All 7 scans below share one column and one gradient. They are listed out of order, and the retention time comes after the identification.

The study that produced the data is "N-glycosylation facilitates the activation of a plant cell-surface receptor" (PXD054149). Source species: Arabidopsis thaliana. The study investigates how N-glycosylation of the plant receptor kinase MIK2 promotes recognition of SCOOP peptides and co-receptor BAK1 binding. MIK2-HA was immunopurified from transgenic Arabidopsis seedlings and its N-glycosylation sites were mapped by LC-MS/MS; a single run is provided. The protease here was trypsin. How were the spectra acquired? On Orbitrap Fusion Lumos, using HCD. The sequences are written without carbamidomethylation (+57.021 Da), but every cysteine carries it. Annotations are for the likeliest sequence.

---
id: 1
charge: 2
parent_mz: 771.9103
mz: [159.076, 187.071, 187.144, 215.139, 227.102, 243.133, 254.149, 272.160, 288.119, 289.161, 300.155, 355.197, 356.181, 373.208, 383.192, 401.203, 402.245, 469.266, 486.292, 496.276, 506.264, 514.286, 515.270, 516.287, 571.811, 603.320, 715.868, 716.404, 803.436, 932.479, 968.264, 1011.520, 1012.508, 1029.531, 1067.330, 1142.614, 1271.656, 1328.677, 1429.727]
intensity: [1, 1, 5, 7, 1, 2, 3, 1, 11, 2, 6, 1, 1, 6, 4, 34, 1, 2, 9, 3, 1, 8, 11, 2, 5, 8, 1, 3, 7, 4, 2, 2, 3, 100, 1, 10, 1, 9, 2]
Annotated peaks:
mz,ion
1029.531,y9
401.203,b4
288.119,internal TGE
515.270,y9++
1142.614,y10
1328.677,y12
486.292,a5
514.286,b5
603.320,y5
215.139,b2
803.436,y7
373.208,a4
300.155,internal GEL
187.144,a2
571.811,y10++
383.192,b4-H2O
932.479,y8
254.149,b3-H2O
496.276,b5-H2O
1012.508,y9-NH3
716.404,y6
243.133,internal EL
289.161,y2
516.287,y4
1011.520,y9-H2O
1429.727,y13
187.071,internal GE
402.245,y3
159.076,internal TG
227.102,internal PE
272.160,b3
1271.656,y11
506.264,y9-H2O++
Peptide: ITGELPESISNINR
Conf.: high
Could also be: n/a
Elution time: 40.2 minutes

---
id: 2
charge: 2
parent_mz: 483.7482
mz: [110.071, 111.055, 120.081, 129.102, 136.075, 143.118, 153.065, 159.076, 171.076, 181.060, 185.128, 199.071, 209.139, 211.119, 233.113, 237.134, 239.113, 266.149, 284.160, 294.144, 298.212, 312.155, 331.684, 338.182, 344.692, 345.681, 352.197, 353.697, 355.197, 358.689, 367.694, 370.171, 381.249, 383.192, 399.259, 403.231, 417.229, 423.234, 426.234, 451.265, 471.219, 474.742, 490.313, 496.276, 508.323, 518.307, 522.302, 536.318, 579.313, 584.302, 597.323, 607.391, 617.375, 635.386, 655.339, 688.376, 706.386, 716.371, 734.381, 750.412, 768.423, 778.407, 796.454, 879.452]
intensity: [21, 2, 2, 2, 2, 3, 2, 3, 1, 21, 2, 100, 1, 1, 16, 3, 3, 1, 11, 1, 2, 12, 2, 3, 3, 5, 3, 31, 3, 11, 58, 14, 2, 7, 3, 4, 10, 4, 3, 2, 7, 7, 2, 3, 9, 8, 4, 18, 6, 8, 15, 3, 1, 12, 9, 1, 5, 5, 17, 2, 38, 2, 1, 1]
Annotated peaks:
mz,ion
199.071,b2-H2O
635.386,y5
474.742,parent-H2O++
522.302,y4
338.182,y2
136.075,immonium Y
750.412,y6
451.265,y3
298.212,internal LAL
879.452,y7
Peptide: SEDLALYR
Conf.: high
Could also be: n/a
Elution time: 23.7 minutes

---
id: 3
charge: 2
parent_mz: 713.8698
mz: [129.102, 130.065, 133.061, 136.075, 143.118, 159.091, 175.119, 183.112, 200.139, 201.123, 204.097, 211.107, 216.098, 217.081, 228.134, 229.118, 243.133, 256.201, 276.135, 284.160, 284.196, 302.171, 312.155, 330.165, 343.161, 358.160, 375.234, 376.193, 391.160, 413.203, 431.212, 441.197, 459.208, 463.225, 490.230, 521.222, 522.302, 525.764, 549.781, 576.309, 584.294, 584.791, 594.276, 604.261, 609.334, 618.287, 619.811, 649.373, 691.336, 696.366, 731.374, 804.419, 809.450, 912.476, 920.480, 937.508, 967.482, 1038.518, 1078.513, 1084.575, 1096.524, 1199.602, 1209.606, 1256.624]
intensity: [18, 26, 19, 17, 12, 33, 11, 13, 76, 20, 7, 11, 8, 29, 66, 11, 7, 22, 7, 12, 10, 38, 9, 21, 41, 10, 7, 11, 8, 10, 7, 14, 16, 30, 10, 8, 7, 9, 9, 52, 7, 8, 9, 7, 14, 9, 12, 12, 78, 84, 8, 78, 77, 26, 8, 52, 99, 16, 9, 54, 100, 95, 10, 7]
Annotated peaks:
mz,ion
1199.602,y10
696.366,y6
809.450,y7
200.139,a2
228.134,b2
1084.575,y9
937.508,y8
343.161,b3
609.334,y5
175.119,y1
211.107,b2-NH3
490.230,b4
618.287,b5
920.480,y8-NH3
391.160,internal DFQ
731.374,b6
375.234,y3
522.302,y4
Peptide: NLDFQISSFSLR
Conf.: high
Could also be: n/a
Elution time: 58.3 minutes

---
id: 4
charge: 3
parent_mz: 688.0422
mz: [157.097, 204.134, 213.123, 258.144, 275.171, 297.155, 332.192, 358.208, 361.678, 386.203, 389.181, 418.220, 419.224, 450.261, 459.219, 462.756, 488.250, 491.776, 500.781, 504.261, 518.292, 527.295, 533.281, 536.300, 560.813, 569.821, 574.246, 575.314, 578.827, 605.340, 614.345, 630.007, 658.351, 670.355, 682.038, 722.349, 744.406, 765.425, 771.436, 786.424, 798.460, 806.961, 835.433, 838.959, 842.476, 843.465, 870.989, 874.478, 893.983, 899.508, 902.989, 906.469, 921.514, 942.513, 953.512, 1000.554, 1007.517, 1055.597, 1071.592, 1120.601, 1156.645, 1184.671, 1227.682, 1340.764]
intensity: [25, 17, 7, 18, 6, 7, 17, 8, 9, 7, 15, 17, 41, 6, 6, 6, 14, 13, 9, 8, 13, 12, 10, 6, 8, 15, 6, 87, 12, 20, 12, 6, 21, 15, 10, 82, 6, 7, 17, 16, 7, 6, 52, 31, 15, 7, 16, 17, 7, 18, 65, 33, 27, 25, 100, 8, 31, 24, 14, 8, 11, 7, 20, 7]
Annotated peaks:
mz,ion
953.512,y20++
575.314,y7
722.349,y8
902.989,y19++
835.433,y9
419.224,y5
906.469,y10
1007.517,y11
838.959,y17++
921.514,y20-CH4SO++
157.097,b2
942.513,b10
1055.597,b11
658.351,y8-CH4SO
1227.682,b13
605.340,b13-H2O++
258.144,b3
204.134,y2
874.478,y18++
418.220,y9++
332.192,y4
771.436,y9-CH4SO
870.989,y19-CH4SO++
786.424,b8
842.476,y10-CH4SO
389.181,internal ALM[Oxidation]G
569.821,b12-H2O++
518.292,y6
578.827,b12++
614.345,b13++
1156.645,b12
682.038,parent-H2O+++
361.678,y8++
358.208,a5
1120.601,y12
504.261,y11++
893.983,y19-H2O++
765.425,y16++
386.203,b5
1340.764,b14
297.155,b4-H2O
806.961,y17-CH4SO++
744.406,b15++
275.171,y3
462.756,b10-H2O++
Peptide: GVTGAFRPGVLTALM[Oxidation]GVSGAGK
Conf.: high
Could also be: n/a
Elution time: 49.4 minutes

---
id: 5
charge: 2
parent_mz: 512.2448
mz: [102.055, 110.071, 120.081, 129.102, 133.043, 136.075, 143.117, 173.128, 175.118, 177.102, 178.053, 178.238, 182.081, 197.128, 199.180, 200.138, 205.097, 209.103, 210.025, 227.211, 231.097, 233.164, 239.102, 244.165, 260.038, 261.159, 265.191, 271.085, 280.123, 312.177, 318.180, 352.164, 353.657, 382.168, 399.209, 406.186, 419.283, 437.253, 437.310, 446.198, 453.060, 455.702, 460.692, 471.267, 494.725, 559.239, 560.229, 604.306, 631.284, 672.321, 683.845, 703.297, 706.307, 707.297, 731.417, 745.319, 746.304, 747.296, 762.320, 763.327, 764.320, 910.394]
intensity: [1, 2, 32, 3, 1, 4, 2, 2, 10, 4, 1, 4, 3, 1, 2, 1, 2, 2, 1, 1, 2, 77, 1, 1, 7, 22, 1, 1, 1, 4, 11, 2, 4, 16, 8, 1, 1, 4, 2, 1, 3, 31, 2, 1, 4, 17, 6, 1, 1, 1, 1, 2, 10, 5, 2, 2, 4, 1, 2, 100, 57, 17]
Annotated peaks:
mz,ion
763.327,y6
233.164,a2
120.081,immonium F
455.702,y7++
261.159,b2
910.394,y7
559.239,y4
382.168,y6++
318.180,b3
706.307,y5
175.118,y1
399.209,y3
353.657,y5++
177.102,internal FG-CO
746.304,y6-NH3
312.177,y2
205.097,internal FG
745.319,y6-H2O
110.071,immonium H
352.164,internal FGF
280.123,y4++
133.043,immonium C(cam)
Peptide: LFGFCSHR
Conf.: high
Could also be: n/a
Elution time: 36.3 minutes

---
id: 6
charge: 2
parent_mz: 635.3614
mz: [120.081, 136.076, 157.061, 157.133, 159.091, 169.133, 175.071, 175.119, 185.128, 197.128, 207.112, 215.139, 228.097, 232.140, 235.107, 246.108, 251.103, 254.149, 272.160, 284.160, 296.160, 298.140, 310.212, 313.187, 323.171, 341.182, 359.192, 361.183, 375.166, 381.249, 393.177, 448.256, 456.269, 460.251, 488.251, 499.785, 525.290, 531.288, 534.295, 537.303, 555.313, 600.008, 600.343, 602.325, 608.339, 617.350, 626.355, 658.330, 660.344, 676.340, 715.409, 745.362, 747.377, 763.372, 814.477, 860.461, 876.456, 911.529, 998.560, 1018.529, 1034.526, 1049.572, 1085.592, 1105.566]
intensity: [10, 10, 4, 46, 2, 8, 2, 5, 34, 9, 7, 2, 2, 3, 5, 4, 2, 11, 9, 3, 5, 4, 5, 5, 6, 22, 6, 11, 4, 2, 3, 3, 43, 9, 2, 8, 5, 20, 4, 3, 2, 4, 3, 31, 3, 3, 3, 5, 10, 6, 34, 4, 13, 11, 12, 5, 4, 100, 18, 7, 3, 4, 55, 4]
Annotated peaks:
mz,ion
911.529,y9
1085.592,y11
157.133,a2
456.269,y9++
185.128,b2
715.409,y7
602.325,y6
341.182,b4-H2O
531.288,y5
998.560,y10
814.477,y8
361.183,y3
254.149,b3-H2O
272.160,b3
197.128,internal PV
460.251,y4
169.133,internal PV-CO
499.785,y10++
359.192,b4
310.212,internal PVL
175.119,y1
157.061,internal SS-H2O
534.295,y11-H2O++
626.355,parent-H2O++
537.303,b6-H2O
284.160,internal SPV
381.249,internal PVLA
555.313,b6
175.071,internal SS
Peptide: ALSSPVLAAVGER
Conf.: high
Could also be: n/a
Elution time: 41.2 minutes

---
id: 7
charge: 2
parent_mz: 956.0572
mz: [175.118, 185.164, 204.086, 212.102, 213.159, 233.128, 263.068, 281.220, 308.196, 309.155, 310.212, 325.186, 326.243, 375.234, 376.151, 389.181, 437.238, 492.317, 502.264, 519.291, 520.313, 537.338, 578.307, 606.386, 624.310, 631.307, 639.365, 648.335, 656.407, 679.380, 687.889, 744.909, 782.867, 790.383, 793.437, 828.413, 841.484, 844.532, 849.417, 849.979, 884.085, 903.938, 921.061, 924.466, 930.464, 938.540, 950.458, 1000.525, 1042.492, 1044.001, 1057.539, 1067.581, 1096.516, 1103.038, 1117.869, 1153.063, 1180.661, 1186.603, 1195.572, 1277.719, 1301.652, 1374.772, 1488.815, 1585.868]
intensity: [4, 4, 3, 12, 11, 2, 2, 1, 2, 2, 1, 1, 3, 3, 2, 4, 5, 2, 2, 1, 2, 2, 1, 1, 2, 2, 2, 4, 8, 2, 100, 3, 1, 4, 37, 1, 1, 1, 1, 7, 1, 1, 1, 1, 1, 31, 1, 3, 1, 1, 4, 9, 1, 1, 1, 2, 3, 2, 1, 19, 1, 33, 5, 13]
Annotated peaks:
mz,ion
687.889,y13++
793.437,y15++
1374.772,y13
938.540,y9
1277.719,y12
1585.868,y15
212.102,internal PN
213.159,b2
1067.581,y10
656.407,y6
849.979,y16++
437.238,internal PPIE
1488.815,y14
648.335,internal PNPPIE
185.164,a2
175.118,y1
375.234,y3
326.243,b3
1180.661,y11
744.909,y14++
309.155,internal PNP
308.196,internal PPI
520.313,b5-NH3
679.380,y13-NH3++
537.338,b5
639.365,y12++
519.291,internal PNPPI
325.186,internal LPN
844.532,b8
841.484,y8
Peptide: VLLPNPPIEPGQPAISIR
Conf.: high
Could also be: n/a
Elution time: 56.0 minutes